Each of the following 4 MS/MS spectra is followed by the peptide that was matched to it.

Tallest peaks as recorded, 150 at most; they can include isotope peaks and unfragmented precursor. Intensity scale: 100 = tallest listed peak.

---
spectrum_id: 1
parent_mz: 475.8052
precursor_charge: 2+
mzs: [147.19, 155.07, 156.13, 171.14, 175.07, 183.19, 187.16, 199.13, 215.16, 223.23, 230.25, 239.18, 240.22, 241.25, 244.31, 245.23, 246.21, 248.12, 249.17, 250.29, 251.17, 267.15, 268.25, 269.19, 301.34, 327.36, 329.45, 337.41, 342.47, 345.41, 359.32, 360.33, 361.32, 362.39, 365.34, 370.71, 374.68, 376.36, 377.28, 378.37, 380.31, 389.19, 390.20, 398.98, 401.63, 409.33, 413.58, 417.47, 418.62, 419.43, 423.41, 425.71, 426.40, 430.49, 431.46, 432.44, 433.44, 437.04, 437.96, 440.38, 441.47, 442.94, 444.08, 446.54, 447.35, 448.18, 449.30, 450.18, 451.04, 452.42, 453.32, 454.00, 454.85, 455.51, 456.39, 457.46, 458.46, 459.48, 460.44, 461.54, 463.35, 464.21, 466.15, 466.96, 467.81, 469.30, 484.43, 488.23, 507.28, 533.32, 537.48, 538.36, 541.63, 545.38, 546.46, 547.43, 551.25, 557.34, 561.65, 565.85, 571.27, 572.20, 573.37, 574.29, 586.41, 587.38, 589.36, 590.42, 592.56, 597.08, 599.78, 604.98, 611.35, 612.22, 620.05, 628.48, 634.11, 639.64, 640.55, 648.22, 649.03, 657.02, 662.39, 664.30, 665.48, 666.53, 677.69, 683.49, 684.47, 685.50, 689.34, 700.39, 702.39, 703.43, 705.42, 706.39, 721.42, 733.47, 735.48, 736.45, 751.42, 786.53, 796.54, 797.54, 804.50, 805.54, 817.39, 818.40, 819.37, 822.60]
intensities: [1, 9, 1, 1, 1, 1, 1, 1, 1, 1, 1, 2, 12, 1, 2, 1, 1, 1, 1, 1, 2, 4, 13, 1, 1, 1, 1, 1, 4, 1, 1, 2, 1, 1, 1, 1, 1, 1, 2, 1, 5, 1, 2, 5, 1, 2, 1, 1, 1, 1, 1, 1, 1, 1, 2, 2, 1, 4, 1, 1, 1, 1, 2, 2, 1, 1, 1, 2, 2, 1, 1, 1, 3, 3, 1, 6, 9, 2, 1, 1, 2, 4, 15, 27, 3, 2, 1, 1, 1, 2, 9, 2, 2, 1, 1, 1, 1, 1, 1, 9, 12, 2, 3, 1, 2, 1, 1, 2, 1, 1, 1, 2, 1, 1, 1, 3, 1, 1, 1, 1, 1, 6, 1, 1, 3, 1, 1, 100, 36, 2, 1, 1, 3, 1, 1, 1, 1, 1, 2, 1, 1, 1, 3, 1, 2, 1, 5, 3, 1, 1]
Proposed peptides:
1. GPIPLPTKK - 0.95
Ions assigned: b2 at 155.07, a3 at 240.22, b3 at 268.25, y6^2+ at 342.47, y7^2+ at 398.98, parent-18^2+ at 466.96, y6-18 at 665.48, y6-18 iso1 at 666.53, y6 at 683.49, y6 iso1 at 684.47, y7 at 796.54, y7 iso1 at 797.54, b8 at 804.50, b8 iso1 at 805.54

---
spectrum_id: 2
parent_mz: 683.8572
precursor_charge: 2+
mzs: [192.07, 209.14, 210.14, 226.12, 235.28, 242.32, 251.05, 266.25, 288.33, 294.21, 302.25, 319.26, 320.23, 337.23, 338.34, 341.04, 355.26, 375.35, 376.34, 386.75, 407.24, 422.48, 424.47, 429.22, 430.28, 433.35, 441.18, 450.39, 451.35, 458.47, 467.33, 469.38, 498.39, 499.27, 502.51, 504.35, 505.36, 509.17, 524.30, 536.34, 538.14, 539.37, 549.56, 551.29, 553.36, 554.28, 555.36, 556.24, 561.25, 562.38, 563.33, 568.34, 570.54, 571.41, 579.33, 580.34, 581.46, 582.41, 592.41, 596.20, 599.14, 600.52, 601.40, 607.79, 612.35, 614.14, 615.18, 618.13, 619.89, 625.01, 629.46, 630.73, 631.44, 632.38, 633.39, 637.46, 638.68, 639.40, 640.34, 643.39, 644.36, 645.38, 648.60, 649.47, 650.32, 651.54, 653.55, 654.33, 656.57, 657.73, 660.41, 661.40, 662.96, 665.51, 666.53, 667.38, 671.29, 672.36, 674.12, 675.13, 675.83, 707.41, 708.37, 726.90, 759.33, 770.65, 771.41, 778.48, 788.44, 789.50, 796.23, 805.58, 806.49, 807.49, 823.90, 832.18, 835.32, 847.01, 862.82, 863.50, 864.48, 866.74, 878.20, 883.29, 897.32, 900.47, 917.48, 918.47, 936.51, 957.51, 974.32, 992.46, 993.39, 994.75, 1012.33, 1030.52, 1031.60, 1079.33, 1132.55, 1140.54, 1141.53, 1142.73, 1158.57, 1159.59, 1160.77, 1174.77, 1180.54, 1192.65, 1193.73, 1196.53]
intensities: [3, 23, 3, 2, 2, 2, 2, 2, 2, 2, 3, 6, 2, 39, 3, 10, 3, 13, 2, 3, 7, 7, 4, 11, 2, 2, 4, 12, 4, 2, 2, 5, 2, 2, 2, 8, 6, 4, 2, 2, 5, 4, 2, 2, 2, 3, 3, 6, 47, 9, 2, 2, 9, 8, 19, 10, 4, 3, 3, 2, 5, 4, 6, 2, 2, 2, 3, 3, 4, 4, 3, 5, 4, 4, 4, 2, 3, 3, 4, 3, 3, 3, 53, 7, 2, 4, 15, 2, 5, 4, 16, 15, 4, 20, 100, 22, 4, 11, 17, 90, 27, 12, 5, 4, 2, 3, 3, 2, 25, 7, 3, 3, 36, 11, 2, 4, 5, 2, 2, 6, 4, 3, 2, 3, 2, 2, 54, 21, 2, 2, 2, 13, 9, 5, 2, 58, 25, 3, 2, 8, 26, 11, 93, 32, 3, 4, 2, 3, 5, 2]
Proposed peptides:
1. AHQIEQVGESLR - 0.99
Ions assigned: b2 at 209.14, b3-18 at 319.26, b3 at 337.23, y3 at 375.35, y3 iso1 at 376.34, b4 or y8-18^2+ at 450.39, y4 at 504.35, a5 at 551.29, y5 or b5-18 at 561.25, b5 at 579.33, b5 iso1 at 580.34, y6-17 at 643.39, y11^2+ at 648.60, y6 at 660.41, parent-18^2+ at 675.13, parent-17^2+ at 675.83, b6 at 707.41, b6 iso1 at 708.37, y7 at 788.44, b7 at 806.49, b7 iso1 at 807.49, b8 at 863.50, b8 iso1 at 864.48, y8-17 at 900.47, y8 at 917.48, y8 iso1 at 918.47, b9 at 992.46, b9 iso1 at 993.39, y9 at 1030.52, y9 iso1 at 1031.60, y10-17 at 1141.53, y10-17 iso1 at 1142.73, y10 at 1158.57, y10 iso1 at 1159.59, b11 at 1192.65

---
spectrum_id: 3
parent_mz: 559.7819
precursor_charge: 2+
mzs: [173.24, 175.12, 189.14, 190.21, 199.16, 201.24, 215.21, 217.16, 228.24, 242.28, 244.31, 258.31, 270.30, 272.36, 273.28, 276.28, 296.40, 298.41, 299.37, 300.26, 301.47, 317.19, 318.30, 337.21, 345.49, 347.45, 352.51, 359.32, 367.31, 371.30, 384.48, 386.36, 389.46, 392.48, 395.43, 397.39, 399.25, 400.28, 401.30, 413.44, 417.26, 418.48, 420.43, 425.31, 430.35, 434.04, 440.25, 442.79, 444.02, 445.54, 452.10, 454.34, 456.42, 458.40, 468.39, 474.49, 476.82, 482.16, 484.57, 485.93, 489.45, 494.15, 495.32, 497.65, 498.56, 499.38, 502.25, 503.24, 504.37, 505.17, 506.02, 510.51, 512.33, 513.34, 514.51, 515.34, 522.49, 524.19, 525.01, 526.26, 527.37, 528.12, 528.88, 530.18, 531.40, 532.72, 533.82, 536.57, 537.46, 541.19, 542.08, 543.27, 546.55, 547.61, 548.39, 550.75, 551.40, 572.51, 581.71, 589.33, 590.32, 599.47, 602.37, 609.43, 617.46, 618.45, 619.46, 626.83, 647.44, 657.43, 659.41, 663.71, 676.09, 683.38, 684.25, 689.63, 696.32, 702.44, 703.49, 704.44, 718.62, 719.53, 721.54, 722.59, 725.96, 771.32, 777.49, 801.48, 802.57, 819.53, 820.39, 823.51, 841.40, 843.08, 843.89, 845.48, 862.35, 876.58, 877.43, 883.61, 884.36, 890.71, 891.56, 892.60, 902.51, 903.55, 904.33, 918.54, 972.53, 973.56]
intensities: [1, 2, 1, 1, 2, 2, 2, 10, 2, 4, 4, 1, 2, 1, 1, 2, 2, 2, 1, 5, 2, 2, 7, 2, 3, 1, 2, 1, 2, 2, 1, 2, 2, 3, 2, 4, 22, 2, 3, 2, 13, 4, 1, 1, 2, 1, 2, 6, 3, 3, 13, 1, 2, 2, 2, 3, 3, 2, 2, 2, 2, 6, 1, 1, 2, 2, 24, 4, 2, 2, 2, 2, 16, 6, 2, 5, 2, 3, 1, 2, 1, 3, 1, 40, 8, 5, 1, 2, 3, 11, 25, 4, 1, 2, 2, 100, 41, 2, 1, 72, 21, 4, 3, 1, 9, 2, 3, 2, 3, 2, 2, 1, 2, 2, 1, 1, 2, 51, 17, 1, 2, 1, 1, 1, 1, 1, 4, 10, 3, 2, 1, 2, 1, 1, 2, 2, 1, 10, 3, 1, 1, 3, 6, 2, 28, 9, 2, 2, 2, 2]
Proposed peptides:
1. SETVLSPEEK - 0.99
Ions assigned: b2 at 217.16, y2 at 276.28, b3-18 at 300.26, b3 at 318.30, b4-18 at 399.25, b4-18 iso1 at 400.28, y7^2+ at 401.30, b4 at 417.26, y8^2+ at 452.10, y4 at 502.25, y4 iso1 at 503.24, b5-18 at 512.33, b5-18 iso1 at 513.34, b5 at 530.18, parent-18^2+ at 550.75, y5 at 589.33, y5 iso1 at 590.32, b6 at 617.46, b6 iso1 at 618.45, y6 at 702.44, y6 iso1 at 703.49, y7 at 801.48, y7 iso1 at 802.57, y8 at 902.51, y8 iso1 at 903.55, b9 at 972.53

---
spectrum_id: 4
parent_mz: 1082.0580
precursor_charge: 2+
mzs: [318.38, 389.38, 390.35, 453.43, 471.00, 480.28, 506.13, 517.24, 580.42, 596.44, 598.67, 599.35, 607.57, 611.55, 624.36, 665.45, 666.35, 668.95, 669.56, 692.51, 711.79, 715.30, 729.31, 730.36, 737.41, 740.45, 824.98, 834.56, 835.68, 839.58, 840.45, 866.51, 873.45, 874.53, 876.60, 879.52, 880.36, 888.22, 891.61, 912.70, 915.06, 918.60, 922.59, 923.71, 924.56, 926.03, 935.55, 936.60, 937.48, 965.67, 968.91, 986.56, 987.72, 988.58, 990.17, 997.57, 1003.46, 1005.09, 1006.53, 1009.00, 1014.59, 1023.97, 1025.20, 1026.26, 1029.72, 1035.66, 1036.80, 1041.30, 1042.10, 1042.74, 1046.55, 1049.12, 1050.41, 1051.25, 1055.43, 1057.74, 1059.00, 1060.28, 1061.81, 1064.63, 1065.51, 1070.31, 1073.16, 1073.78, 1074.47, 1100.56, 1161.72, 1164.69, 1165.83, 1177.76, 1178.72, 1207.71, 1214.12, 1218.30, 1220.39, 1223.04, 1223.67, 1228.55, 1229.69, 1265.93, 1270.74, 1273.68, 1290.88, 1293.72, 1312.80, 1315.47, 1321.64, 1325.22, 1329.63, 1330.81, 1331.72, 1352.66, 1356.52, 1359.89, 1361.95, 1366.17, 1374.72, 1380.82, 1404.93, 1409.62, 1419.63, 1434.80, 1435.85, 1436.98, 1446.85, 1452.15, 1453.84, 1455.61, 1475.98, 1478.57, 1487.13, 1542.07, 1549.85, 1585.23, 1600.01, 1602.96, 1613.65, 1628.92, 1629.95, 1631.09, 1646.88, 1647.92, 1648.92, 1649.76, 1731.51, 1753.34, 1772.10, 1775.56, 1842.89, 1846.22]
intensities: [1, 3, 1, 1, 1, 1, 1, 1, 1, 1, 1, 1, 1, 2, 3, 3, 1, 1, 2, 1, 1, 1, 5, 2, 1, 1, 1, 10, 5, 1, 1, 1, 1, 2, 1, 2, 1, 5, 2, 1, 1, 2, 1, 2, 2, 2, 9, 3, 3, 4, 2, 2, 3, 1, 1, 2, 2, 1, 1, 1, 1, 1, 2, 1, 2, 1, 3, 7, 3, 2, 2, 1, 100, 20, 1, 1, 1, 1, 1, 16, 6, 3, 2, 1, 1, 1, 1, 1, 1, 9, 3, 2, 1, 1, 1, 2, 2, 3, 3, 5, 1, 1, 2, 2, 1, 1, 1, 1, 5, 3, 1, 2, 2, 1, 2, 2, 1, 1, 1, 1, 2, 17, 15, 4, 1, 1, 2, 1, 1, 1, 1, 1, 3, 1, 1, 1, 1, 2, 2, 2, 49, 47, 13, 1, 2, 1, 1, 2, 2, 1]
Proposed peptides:
1. GLM(ox)AKPDGSIIETPITSNFR - 0.99
Ions assigned: b4 at 389.38, b4 iso1 at 390.35, y5 at 624.36, b7 at 729.31, b7 iso1 at 730.36, y7 at 834.56, y7 iso1 at 835.68, y16^2+ at 888.22, y17^2+ at 923.71, y8 at 935.55, y8 iso1 at 936.60, y9-18 at 1046.55, y9 at 1064.63, y9 iso1 at 1065.51, y10 at 1177.76, y10 iso1 at 1178.72, b12 at 1228.55, b13 at 1329.63, b13 iso1 at 1330.81, y13 at 1434.80, y13 iso1 at 1435.85, y14 at 1549.85, y15-18 at 1628.92, y15 at 1646.88, y15 iso1 at 1647.92

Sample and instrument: The enzyme used for digestion was trypsin. Low-resolution MS/MS; allow 0.5 m/z on fragment masses.